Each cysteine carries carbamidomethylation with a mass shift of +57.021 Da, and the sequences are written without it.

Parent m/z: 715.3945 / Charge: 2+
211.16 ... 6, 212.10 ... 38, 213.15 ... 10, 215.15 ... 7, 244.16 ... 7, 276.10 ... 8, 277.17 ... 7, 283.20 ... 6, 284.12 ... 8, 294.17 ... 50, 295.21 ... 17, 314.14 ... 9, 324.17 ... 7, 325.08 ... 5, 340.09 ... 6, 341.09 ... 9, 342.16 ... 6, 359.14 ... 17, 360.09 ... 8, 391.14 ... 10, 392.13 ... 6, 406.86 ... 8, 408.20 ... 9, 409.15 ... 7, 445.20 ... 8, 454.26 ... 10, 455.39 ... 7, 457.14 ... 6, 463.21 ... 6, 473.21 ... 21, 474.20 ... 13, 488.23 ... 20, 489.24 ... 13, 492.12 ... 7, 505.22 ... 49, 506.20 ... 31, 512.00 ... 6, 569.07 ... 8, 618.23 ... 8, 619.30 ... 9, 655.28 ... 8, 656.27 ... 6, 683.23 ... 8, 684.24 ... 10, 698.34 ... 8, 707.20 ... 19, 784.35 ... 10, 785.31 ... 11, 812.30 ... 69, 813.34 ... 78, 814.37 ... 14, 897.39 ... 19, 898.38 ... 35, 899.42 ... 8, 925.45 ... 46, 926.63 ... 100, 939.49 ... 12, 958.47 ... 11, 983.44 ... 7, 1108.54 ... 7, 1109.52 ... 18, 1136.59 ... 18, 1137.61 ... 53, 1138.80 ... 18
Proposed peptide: ATGSRPIELPNFK
Probability correct: 0.99
Error: +1.4 ppm | Explained intensity: 37% | Cleavages seen: 6 of 12 | Source protein: Dihydrolipoyl dehydrogenase (pdhD, P21880) | Precursor neutral mass: 1428.774 Da
Fragment annotation: 212.10 b3-H2O+ | 276.10 y2-H2O+ | 294.17 y2+ | 391.14 y3-NH3+ | 408.20 y3+ | 445.20 a5+ | 463.21 b9++ | 473.21 b5+ | 488.23 y4-NH3+ | 505.22 y4+ | 618.23 y5+ | 655.28 a7+ | 683.23 b7+ | 784.35 a8+ | 812.30 b8+ | 925.45 b9+ | 939.49 y8-H2O+ | 1108.54 a11+ | 1136.59 b11+

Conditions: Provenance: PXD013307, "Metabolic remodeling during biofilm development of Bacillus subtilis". Species sampled: Bacillus subtilis subsp. subtilis NCIB 3610 = ATCC 6051 = DSM 10. Recorded for this sample: strain: NCIB 3610; material: pellicle biofilm cells; time: 28 h. Digestion enzyme: trypsin. Fragmentation used: HCD. Fragments were measured at unit resolution, so match them within 0.5 m/z.